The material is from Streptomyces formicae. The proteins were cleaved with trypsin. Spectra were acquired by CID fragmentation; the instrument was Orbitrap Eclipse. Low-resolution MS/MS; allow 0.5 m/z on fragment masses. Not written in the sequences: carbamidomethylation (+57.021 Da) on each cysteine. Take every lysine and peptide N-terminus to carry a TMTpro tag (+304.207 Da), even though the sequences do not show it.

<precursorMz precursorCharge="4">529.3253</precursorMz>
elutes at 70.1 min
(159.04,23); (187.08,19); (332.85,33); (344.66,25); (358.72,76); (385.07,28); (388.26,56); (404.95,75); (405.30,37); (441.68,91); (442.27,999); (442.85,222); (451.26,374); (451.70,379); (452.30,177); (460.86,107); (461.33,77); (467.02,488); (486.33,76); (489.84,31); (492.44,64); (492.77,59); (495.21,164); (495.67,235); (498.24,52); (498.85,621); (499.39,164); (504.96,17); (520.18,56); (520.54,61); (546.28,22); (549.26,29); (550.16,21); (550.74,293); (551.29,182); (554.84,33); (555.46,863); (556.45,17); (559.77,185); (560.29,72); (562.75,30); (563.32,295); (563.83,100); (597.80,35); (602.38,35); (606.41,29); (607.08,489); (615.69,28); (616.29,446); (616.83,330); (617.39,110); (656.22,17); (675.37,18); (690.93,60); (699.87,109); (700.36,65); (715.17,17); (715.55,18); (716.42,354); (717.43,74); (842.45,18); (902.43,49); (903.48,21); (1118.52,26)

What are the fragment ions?
  451.26 y1 +K
  442.27 y2 2+ +K
  498.85 y3 2+ +I
  563.32 y4 2+ +E
  607.08 y5 2+ +S
  699.87 y6 2+ +W
  467.02 y6 3+
  560.29 b3 +ASP
  716.42 b5 +GV
  358.72 b5 2+
  902.43 b6 +W
  451.70 b6 2+
  495.67 b7 2+ +S
  1118.52 b8 +E
  559.77 b8 2+
  616.29 b9 2+ +I
  486.33 b7-H2O 2+
  550.74 b8-H2O 2+
  159.04 imm. W
  717.43 b5 M+1
  903.48 b6 M+1

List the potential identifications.
ASPGVWSEIKK - 0.99

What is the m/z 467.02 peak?
m/z 467.02 is due to y6 3+, that is, the last 6 residues (WSEIKK), charge 3+.

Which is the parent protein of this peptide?
ThiJ/PfpI family protein (KY5_7926c, A0A291QN69), residues 112 to 122.